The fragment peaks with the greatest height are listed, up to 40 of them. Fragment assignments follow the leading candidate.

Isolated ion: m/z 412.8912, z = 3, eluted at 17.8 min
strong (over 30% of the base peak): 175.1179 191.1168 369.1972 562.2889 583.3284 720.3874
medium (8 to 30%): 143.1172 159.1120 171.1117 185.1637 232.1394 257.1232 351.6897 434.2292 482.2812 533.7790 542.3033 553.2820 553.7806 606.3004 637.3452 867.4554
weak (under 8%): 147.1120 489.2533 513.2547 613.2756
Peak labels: 175.12: y1 +R, 232.14: y2 +G, 369.20: y3 +H, 482.28: y4 +I, 583.33: y5 +T, 720.39: y6 +H, 867.46: y7 +F, 434.23: y7^2, 533.78: y9^2 +AQ, 562.29: y10^2 +G, 171.11: b2 +IG, 351.69: y6-H2O^2, 489.25: y8-H2O^2, 553.28: y10-H2O^2, 553.78: y10-NH3^2, 143.12: a2, 257.12: internal GAQ
Putative peptide: IGAQFHTIHGR
Estimated probability: 0.99
Modifications: none
Calculated mass: 1235.6523 Da
Mass error: -0.5 ppm
Measured neutral mass: 1235.652 Da

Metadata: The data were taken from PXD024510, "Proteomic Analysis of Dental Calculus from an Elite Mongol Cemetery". Proteins were subjected to digestion with trypsin. The instrument in this experiment was Q Exactive.